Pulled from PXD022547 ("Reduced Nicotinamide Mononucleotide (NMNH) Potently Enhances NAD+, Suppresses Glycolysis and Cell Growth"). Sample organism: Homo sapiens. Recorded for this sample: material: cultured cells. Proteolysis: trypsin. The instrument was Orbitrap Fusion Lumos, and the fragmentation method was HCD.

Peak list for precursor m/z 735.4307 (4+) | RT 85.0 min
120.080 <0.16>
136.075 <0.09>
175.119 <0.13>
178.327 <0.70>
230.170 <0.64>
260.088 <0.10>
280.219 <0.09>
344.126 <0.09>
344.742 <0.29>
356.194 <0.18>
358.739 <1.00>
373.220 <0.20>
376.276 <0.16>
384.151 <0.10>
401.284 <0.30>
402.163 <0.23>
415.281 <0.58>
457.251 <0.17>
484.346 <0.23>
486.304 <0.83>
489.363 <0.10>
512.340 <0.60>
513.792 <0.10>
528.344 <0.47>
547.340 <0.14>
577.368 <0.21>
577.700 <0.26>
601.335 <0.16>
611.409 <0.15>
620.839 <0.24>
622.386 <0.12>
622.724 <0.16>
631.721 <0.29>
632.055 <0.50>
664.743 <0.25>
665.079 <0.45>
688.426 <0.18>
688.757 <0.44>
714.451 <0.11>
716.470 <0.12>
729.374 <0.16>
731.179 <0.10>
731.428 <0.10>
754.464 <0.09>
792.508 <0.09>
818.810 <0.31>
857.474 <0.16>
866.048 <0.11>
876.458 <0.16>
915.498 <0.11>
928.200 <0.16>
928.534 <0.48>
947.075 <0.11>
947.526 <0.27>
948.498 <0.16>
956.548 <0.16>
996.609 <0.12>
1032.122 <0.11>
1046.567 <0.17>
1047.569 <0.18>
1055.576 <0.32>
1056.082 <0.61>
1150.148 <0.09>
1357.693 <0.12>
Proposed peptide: (tmt)-K(tmt)EIPLAK(tmt)DFYVAFQDLPTR (high)
Mods: a TMT 6/10/11-plex tag on the N-terminus, a TMT 6/10/11-plex tag on K1 and a TMT 6/10/11-plex tag on K7
Matched intensity: 58%
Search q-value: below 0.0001
Protein match: DNA replication licensing factor MCM6 (MCM6, Q14566)
Position in protein: 102-120
Observed mass: 2937.694 Da
Order not fixed by the main ion series: K1-E2, P4-D8, F13-Q14, P17-T18
Identified fragments:
y1: 175.119
y3: 373.220
y4: 486.304
y5: 601.335
y7: 876.458
y9: 1046.567
y16^2+: 1055.576
b2: 716.470
b2^2+: 358.739
b3^2+: 415.281
b8^3+: 528.344
b9^3+: 577.368
b10^2+: 947.075
b10^3+: 631.721
b11^2+: 996.609
b11^3+: 664.743
b12^2+: 1032.122
b12^3+: 688.426
y3-NH3: 356.194
precursor-NH3^4+: 731.179
internal PLAK(tmt)D: 754.464
immonium F: 120.080
immonium Y: 136.075
cleaved tag: 230.170
b9^3+ 13C: 577.700
b10^3+ 13C: 632.055
b11^3+ 13C: 665.079
b12^3+ 13C: 688.757
precursor-NH3^4+ 13C: 731.428
y9 13C: 1047.569
y16^2+ 13C: 1056.082